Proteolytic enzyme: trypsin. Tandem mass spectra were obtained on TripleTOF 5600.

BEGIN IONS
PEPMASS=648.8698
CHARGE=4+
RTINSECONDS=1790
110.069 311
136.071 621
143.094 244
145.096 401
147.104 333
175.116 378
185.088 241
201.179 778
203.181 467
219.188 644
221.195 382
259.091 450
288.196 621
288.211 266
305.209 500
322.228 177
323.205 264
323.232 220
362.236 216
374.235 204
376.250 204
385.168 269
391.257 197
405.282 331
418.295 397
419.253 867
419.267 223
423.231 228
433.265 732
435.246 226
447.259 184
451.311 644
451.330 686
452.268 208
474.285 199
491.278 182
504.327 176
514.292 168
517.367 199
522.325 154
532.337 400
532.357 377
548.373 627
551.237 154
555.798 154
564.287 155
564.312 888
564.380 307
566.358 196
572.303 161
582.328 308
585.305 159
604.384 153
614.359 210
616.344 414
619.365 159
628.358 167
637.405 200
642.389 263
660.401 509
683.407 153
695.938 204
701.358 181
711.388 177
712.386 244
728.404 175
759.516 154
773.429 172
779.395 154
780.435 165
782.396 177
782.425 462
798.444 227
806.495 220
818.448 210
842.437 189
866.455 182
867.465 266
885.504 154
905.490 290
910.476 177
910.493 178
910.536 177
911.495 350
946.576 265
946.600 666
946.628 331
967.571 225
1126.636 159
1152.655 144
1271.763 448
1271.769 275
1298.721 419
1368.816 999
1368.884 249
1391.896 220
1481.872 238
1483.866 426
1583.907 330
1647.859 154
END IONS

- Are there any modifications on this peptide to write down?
  Yes. To report: an iTRAQ 8-plex tag on the N-terminus and an iTRAQ 8-plex tag on K17.

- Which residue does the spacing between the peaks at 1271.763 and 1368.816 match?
  The step is 97.053; proline (P) has residue mass 97.053 and matches it.

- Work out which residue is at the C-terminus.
  K, that is, lysine.

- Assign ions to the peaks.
  946.60 y5; 1271.76 y8 +PID; 1368.82 y9 +P; 1583.91 y11 +TN; 564.31 b2 +[iTRAQ8plex]-QM; 782.43 b4 +FA; 910.48 b5 +Q

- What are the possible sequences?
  {"[iTRAQ8plex]-QMFAQVTNPPIDPIREK[iTRAQ8plex]": "almost certain"}

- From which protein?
  glutamate synthase (NADH) (Ahy_A07g034061, A0A445CAS1), residues 709 to 725 (shared; other genes: 3).

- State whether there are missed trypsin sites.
  1, C-terminal to R15.

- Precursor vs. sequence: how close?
  m/z calculated: 648.8662. Resulting error: +5.6 ppm.